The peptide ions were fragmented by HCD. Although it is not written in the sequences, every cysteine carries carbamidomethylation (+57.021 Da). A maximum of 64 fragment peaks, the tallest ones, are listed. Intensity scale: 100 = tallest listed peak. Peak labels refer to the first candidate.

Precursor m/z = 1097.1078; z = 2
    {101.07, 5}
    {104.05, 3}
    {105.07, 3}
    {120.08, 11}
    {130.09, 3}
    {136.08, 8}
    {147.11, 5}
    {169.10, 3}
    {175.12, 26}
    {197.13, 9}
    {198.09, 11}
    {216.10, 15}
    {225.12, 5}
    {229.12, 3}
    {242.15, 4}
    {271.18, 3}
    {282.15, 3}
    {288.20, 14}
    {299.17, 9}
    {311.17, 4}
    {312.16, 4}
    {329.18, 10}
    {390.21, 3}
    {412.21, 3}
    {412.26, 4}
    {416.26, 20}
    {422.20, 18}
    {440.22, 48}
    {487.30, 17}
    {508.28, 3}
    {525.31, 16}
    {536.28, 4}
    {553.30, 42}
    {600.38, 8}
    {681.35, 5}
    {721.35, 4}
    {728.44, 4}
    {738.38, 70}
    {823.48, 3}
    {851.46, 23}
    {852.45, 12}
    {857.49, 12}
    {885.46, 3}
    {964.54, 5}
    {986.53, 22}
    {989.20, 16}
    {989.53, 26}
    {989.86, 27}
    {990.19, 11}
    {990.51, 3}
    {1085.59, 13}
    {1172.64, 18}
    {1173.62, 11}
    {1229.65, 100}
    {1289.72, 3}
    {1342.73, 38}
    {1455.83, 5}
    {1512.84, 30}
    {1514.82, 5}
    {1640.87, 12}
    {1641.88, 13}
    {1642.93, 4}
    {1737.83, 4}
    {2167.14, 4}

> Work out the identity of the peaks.
1229.65 y11 | 738.38 b7 | 440.22 b4 | 553.30 b5 | 1342.73 y12 | 1512.84 y14 | 175.12 y1 | 851.46 b8 | 986.53 y8 | 416.26 y3 | 1172.64 y10 | 422.20 b4-H2O | 487.30 y4 | 216.10 SQ internal | 288.20 y2 | 1085.59 y9 | 857.49 y7 | 198.09 SQ-H2O internal | 329.18 LSQ internal | 197.13 a2 | 299.17 IQG internal | 600.38 y5 | 681.35 b6 | 964.54 b9 | 225.12 b2 | 1455.83 y13 | 101.07 Q immonium | 728.44 y6 | 312.16 b3 | 721.35 b7-NH3 | 311.17 LSQ-H2O internal | 242.15 QI internal | 536.28 b5-NH3 | 229.12 VE internal | 271.18 y2-NH3

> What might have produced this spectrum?
1. [-17.0265]-QLSQIQGLIGSVEEQLAQLR (99%)

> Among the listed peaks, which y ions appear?
y1, y2, y3, y4, y5, y6, y7, y8, y9, y10, y11, y12, y13 and y14.

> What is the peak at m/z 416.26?
It is y3 at m/z 416.26: the last 3 residues (QLR), charge 1+.

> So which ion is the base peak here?
The peak at m/z 1229.65 comes from y11, that is, the last 11 residues (GSVEEQLAQLR), charge 1+.

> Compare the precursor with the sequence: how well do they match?
The mass error is +9.5 ppm, as the calculated m/z is 1097.0973.